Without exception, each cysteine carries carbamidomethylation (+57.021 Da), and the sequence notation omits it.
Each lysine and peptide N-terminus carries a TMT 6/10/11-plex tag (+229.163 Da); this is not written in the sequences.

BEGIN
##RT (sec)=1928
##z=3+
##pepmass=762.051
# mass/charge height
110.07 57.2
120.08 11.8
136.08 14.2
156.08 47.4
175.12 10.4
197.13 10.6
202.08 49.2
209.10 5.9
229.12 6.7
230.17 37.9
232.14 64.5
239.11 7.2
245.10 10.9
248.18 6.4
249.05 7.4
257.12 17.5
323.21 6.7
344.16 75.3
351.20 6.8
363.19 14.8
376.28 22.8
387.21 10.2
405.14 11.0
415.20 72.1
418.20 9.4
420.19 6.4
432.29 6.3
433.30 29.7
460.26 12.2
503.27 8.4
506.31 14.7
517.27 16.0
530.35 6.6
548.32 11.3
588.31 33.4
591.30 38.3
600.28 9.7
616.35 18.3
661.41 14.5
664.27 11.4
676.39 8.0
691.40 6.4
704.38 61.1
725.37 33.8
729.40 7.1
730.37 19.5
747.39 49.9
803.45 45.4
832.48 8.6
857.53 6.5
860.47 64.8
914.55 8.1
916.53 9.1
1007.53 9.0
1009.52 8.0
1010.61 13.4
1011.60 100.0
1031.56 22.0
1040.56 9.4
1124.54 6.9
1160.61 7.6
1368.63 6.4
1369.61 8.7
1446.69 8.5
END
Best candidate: TEMILIDDN[+0.9840]GNIHAVADGR (90%) / TEMILIDDNGN[+0.9840]IHAVADGR (10%)
These differ only in where the modification sits.
Theoretical neutral mass: 2283.1368 Da
Share of listed intensity explained: 31%
Backbone bonds with an ion: 12 of 18
Measured neutral mass: 2283.131 Da
Order not shown by the fragments: T1-E2, L5-D8, G10-N11, A16-D17
Assignments, taking the likeliest candidate:
immonium H: 110.07
y1: 175.12
whole tag: 230.17
y2: 232.14
y7++: 363.19
y4: 418.20
b2: 460.26
y5: 517.27
y6: 588.31
b3: 591.30
a4: 676.39
b4: 704.38
y7: 725.37
y10: 1009.52
y11: 1124.54
b8: 1160.61
b11: 1446.69

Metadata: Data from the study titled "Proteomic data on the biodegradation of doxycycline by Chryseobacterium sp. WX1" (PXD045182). Sample: Chryseobacterium sp. P567. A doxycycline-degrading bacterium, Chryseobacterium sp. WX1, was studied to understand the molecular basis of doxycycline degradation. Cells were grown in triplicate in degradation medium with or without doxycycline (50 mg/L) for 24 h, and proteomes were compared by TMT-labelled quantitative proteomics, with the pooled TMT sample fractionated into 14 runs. Conditions of this sample: strain: WX1; material: cells; time: 24 h; medium: doxycycline degradation medium. Digested with trypsin. Fragmentation by HCD; spectra measured on Orbitrap Exploris 480.